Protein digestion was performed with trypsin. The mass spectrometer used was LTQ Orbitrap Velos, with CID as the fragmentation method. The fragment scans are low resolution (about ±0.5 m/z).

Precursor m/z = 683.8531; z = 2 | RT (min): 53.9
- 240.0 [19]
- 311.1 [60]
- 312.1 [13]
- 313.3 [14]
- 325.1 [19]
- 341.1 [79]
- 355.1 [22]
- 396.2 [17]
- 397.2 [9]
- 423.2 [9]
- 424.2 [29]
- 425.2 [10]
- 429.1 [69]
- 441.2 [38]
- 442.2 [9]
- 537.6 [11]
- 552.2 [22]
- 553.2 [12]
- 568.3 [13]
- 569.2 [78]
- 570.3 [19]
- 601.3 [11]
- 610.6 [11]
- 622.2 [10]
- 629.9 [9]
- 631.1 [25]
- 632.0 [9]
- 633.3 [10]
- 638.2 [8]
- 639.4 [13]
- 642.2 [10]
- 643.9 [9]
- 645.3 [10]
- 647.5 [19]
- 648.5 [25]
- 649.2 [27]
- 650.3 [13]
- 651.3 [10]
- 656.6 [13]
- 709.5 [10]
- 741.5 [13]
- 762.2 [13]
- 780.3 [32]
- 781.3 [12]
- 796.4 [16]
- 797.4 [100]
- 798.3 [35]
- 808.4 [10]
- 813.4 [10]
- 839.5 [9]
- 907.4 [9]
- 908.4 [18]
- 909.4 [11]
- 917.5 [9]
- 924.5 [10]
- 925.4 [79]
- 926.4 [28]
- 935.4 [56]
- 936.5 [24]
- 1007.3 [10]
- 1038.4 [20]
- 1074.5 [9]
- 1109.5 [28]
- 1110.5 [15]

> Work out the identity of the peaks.
b2-H2O = 240.0 | b3-H2O = 311.1 | y2 = 313.3 | y3-H2O = 423.2 | b4-H2O or y3-NH3 = 424.2 | y3 = 441.2 | b4 = 442.2 | b5-H2O or y4-NH3 = 552.2 | y4 = 569.2 | b7-H2O or y6-NH3 = 780.3 | y6 = 797.4 | y7-H2O = 907.4 | b8-H2O or y7-NH3 = 908.4 | y7 = 925.4 | y8 = 1038.4 | y9 = 1109.5 | y9 iso1 = 1110.5

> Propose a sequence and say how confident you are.
EQALQDLQQQR(+10.01) [99%]

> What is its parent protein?
Early endosome antigen 1 (EEA1, Q15075), residues 747 to 757.

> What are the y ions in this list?
y2, y3, y4, y6, y7, y8 and y9.